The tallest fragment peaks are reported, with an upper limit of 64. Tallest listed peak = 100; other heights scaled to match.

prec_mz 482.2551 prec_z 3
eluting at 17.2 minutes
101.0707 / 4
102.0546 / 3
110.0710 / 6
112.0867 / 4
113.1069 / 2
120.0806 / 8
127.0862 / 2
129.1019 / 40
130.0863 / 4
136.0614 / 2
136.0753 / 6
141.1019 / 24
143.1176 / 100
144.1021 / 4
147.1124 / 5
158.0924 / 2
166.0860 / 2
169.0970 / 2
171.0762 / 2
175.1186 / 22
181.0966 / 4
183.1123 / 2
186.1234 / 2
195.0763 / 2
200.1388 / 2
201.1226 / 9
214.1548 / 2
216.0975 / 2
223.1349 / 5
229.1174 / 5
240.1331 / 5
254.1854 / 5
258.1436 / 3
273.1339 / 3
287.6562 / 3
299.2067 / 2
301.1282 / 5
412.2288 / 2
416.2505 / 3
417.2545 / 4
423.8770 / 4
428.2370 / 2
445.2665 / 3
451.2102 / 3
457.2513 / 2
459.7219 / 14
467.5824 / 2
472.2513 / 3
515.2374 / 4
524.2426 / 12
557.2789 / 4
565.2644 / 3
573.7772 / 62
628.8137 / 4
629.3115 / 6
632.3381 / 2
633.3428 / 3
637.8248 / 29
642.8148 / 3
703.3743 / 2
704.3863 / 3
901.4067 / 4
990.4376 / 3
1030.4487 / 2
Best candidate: [Carbamidomethyl]-IKVENTEENRR
Reliability: 90%
Formula: C58H101N21O22; Theoretical neutral mass: 1443.7430 Da; Matched intensity: 68%; Backbone bonds with an ion: 7 of 10; Observed mass: 1443.743 Da
Identified fragments:
102.0546  immonium E
112.0867  immonium R-NH3
141.1019  b2-H2O++
143.1176  a1+
158.0924  y1-NH3+
175.1186  y1+
201.1226  int(VE-CO)
216.0975  int(NT)
223.1349  y3++
229.1174  int(VE)
287.6562  y4++
299.2067  b2+
428.2370  y3-NH3+
445.2665  y3+
451.2102  y7-NH3++
459.7219  y7++
515.2374  y8-H2O++
524.2426  y8++
557.2789  y4-NH3+
565.2644  y9-NH3++
573.7772  y9++
628.8137  y10-H2O++
629.3115  y10-NH3++
637.8248  y10++
901.4067  y7-NH3+
1030.4487  y8-NH3+

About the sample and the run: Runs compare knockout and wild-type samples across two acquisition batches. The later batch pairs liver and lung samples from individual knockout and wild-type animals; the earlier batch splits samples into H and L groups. Experimental condition: genotype: wild type. Digestion: trypsin. For these spectra the fragmentation method was HCD.